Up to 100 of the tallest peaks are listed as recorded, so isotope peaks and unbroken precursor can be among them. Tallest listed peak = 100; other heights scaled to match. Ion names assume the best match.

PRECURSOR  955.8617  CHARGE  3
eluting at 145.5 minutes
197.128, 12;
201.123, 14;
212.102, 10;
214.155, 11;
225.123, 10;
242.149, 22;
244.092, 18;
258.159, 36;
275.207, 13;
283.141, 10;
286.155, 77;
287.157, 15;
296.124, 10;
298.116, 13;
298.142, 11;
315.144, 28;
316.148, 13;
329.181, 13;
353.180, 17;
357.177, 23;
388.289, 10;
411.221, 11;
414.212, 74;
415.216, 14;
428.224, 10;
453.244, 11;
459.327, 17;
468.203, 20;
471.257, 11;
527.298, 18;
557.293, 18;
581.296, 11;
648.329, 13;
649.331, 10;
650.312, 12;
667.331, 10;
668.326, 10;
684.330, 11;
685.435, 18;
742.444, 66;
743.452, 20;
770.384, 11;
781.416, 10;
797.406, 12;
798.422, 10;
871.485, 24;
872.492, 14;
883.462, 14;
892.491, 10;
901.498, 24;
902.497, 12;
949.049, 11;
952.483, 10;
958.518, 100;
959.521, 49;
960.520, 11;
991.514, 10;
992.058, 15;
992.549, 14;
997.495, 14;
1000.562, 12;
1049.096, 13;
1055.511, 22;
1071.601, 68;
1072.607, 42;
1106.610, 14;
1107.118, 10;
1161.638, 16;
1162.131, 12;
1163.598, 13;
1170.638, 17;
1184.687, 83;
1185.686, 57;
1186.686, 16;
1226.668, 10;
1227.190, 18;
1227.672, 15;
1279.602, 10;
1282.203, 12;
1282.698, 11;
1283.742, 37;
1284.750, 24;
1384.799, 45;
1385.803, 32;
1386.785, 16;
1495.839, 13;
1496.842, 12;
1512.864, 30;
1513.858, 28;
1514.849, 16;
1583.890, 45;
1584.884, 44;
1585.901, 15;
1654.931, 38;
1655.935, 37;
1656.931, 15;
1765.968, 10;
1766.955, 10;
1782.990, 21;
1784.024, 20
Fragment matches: y2 = 275.207 | y3 = 388.289 | y4 = 459.327 | y7 = 742.444 | y8 = 871.485 | y9 = 958.518 | y10 = 1071.601 | y11 = 1184.687 | y12 = 1283.742 | y13 = 1384.799 | y14 = 1512.864 | y15 = 1583.890 | y16 = 1654.931 | y17 = 1782.990 | y19^2 = 992.058 | y23^2 = 1226.668 | b2 = 286.155 | b3 = 414.212 | b4 = 527.298 | b6 = 770.384 | b7 = 883.462 | y14-NH3 = 1495.839 | y17-NH3 = 1765.968 | y22-NH3^2 = 1161.638 | y24-NH3^2 = 1282.203 | b8-H2O = 952.483 | a2 = 258.159 | internal LS = 201.123 | internal QL-CO = 214.155 | internal QL = 242.149 | internal QD = 244.092 | internal WQ = 315.144 | internal DLS = 316.148 | internal SLQ = 329.181 | internal LQD = 357.177 | internal PEAL = 411.221 | internal WQL = 428.224 | b2 isotope = 287.157 | b3 isotope = 415.216 | y7 isotope = 743.452 | y8 isotope = 872.492 | y9 isotope = 959.521 | y9 2nd isotope = 960.520 | y10 isotope = 1072.607 | y22-NH3^2 isotope = 1162.131 | y11 isotope = 1185.686 | y11 2nd isotope = 1186.686 | y24-NH3^2 isotope = 1282.698 | y12 isotope = 1284.750 | y13 isotope = 1385.803 | y14-NH3 isotope = 1496.842 | y14 isotope = 1513.858 | y14 2nd isotope = 1514.849 | y15 isotope = 1584.884 | y15 2nd isotope = 1585.901 | y16 isotope = 1655.935 | y16 2nd isotope = 1656.931
Proposed sequence: VWQLQDLSLQAAQTVLLSEGPEALKK
Confidence: 99%
Calculated mass: 2864.5648 Da; Explained intensity: 73%; From protein: HUGT (MEDL_42538, A0A8S3T7P7); Protein's organism: Mytilus edulis; Precursor neutral mass: 2864.563 Da; Order not shown by the fragments: V1-W2, Q5-D6, S8-L9, G20-E22

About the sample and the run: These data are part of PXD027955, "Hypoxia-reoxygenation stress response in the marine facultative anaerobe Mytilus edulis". The sample comes from Mytilus edulis. The sample: material: digestive gland mitochondria; extract: phosphoprotein enrichment; treatment: hypoxia-reoxygenation (10 min anoxia, 15 min reoxygenation). Enzyme used for proteolysis: trypsin. Spectrometer: Q Exactive.